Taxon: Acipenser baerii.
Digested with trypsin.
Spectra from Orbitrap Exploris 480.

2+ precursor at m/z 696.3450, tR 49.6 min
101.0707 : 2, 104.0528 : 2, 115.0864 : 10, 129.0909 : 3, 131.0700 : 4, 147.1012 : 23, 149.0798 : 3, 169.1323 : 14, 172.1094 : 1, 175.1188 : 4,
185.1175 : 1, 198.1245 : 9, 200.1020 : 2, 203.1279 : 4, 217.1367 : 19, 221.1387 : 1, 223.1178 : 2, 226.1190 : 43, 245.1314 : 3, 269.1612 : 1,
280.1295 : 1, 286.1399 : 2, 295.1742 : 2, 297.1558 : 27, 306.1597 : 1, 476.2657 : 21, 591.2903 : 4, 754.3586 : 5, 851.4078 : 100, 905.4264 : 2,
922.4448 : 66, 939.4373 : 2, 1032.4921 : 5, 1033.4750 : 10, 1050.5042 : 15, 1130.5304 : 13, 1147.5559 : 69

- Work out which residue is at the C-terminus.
  R (arginine).

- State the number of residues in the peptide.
  12 amino acid residues.

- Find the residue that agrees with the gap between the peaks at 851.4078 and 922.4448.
  The spacing comes out at 71.0370. That corresponds to alanine (A), residue mass 71.0371.

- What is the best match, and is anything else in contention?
  IMPQAPYDGLMR (99%)

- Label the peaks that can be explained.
  - y7, 851.41
- y10, 1147.56
- y8, 922.44
- int(PQ), 226.12
- int(PQA), 297.16
- y4, 476.27
- a2, 217.14
- y9, 1050.50
- y10-NH3, 1130.53
- y9-NH3, 1033.48
- int(PQ-CO), 198.12
- y9-H2O, 1032.49
- y6, 754.36
- y1, 175.12
- y5, 591.29
- b2, 245.13
- int(QA), 200.10
- y8-NH3, 905.43
- immonium Q, 101.07
- int(DGL), 286.14
- immonium M, 104.05
- int(QA-CO), 172.11
- y2, 306.16

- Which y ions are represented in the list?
  y1, y2, y4, y5, y6, y7, y8, y9 and y10.

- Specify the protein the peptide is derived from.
  Serum albumin 2 (EOD39_11471, A0A662YVA5, Acipenser ruthenus), residues 478 to 489; it is shared, with other genes numbering 1.

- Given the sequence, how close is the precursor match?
  That is an error of +1.2 ppm, since the calculated m/z is 696.3441.